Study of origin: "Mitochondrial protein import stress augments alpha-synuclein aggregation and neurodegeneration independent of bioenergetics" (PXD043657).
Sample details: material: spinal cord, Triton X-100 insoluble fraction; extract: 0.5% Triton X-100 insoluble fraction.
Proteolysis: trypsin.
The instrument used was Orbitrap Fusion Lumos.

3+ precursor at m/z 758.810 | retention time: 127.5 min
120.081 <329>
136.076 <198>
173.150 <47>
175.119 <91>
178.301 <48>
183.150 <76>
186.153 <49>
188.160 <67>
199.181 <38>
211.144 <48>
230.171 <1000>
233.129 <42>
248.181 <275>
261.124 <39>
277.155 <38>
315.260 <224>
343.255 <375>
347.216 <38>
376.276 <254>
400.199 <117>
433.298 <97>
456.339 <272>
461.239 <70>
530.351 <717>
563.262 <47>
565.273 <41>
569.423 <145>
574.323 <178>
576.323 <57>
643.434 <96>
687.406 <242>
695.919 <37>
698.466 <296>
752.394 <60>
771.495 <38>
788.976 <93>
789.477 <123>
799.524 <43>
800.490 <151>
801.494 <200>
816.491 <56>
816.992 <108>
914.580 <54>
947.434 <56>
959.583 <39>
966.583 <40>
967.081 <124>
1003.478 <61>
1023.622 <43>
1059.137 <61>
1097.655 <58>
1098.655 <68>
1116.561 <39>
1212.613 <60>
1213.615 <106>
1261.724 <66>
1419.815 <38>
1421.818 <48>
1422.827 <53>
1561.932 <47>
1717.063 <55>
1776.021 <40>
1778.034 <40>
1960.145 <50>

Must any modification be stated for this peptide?
Yes: a TMT 6/10/11-plex tag on the N-terminus and a TMT 6/10/11-plex tag on K15.

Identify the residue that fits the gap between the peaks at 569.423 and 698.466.
Difference 129.043, in line with glutamate (E) (residue mass 129.043).

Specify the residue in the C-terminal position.
Lysine [K].

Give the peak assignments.
376.276 = y1+; 433.298 = y2+; 530.351 = y3+; 643.434 = y4+; 771.495 = y5+; 788.976 = y11++; 966.583 = y14++; 343.255 = b1+; 456.339 = b2+; 569.423 = b3+; 698.466 = b4+; 695.919 = b9++; 816.491 = b11++; 1097.655 = b7-NH3+; 687.406 = b9-NH3++; 315.260 = a1+; 183.150 = LP-CO internal; 211.144 = LP internal; 233.129 = PY-CO internal; 261.124 = PY internal; 277.155 = YL internal; 136.076 = Y immonium; 230.171 = cleaved tag; 789.477 = y11++ 13C; 816.992 = b11++ 13C; 1098.655 = b7-NH3+ 13C

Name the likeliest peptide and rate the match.
#1 (+229.16)-ILLEPYRYLLQLPGK(+229.16) - high

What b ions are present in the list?
b1, b2, b3, b4, b9 and b11.

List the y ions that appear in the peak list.
y1, y2, y3, y4, y5, y11 and y14.